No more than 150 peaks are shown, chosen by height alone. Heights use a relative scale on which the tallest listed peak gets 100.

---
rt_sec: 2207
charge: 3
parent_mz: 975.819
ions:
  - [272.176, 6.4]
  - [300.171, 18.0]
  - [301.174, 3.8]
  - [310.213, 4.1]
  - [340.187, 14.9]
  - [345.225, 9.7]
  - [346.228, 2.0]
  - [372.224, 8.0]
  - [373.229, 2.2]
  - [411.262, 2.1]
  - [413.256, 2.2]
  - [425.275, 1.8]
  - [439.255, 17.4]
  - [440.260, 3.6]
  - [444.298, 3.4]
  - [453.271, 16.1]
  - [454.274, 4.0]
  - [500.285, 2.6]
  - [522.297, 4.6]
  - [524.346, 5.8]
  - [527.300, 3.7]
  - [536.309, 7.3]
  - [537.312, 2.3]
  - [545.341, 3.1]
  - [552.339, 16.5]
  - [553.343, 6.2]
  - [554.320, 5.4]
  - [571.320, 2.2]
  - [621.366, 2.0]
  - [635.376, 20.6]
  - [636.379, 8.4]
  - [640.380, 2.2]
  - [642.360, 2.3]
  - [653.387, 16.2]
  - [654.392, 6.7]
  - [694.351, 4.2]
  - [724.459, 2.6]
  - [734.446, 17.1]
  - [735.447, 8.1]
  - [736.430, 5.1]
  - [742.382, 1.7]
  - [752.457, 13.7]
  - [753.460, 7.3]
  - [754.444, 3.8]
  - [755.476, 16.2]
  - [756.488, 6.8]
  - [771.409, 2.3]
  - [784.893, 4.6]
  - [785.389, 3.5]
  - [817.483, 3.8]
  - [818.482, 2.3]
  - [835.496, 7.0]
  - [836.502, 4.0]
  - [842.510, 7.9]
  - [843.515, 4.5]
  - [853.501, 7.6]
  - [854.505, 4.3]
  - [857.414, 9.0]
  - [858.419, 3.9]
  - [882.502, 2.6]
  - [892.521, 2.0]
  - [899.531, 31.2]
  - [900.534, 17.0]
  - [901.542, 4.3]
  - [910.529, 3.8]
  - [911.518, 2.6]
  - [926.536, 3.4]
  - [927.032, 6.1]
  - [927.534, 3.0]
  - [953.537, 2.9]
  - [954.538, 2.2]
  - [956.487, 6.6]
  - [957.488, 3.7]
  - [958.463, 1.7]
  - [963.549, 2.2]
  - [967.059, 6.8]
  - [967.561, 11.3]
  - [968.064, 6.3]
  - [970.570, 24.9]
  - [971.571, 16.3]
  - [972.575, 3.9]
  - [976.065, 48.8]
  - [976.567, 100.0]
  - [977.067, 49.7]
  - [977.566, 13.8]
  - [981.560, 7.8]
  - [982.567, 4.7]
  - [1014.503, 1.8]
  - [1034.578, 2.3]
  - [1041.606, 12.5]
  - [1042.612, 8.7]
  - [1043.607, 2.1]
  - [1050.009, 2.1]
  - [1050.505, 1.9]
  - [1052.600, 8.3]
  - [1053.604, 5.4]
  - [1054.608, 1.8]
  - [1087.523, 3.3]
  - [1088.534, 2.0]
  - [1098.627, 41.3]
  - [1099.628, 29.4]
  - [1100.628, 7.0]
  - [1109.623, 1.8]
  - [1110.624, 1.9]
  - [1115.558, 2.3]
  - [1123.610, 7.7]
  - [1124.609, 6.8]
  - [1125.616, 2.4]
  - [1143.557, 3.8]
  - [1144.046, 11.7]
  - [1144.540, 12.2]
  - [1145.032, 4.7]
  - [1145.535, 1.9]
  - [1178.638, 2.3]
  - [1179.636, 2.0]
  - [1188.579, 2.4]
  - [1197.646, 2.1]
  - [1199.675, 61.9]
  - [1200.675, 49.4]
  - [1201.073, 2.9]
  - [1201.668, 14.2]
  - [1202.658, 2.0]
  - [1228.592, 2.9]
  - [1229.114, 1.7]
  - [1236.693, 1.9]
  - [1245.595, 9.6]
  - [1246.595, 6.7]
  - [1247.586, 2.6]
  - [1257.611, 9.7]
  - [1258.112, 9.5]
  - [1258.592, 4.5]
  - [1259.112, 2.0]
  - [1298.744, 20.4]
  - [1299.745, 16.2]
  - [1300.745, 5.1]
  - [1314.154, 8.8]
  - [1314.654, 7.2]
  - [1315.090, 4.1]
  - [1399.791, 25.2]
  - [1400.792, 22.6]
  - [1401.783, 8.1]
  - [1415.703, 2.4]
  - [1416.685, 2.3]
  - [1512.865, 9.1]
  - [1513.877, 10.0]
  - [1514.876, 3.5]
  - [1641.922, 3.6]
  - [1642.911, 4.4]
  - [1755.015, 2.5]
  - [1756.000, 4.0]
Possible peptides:
1. LWINLGMDDGMDEAKLPAALEAAGAPAGK	very likely, 90%
Mods: none
Molecular formula: C128H205N33O41S2
Monoisotopic mass: 2924.4412 Da
Matched intensity: 6%
Backbone bonds with an ion: 11 of 28
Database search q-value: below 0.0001
Source protein: ATP-dependent helicase, DEAD/DEAH-box family (dedA, Q1D015)
Location: 642-670
Organism: Myxococcus xanthus
Neutral mass: 2924.435 Da
What each peak is: 300.171 b2, 372.224 y4, 1123.610 y13, 1124.609 y13 isotope, 272.176 a2, 301.174 b2 isotope, 1143.557 y24++, 527.300 b4, 500.285 y6, 1125.616 y13 2nd isotope, 642.360 y8, 771.409 y9, 571.320 y7, 413.256 b3, 640.380 b5, 373.229 y4 isotope, 1236.693 y14
Probably co-isolated: VPLELTVTGAAGSPLTVLGR, 2+, precursor 976.06. Ions: 310.213 b3, 345.225 y3, 439.255 b4, 545.341 y5, 552.339 b5, 653.387 b6, 752.457 b7, 755.476 y7, 842.510 y8, 853.501 b8, 899.531 y9, 910.529 b9, 970.570 y10, 981.560 b10, 1041.606 y11, 1052.600 b11, 1098.627 y12, 1109.623 b12, 1199.675 y13, 1298.744 y14, 1399.791 y15, 1641.922 y17

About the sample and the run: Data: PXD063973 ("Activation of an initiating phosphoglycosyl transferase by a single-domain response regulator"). The sample was prepared from Myxococcus xanthus DK 1622. Sample details: strain: DK1622 background; material: cells. Digestion of the proteins employed trypsin. Run on Orbitrap Exploris 480, fragmented with HCD.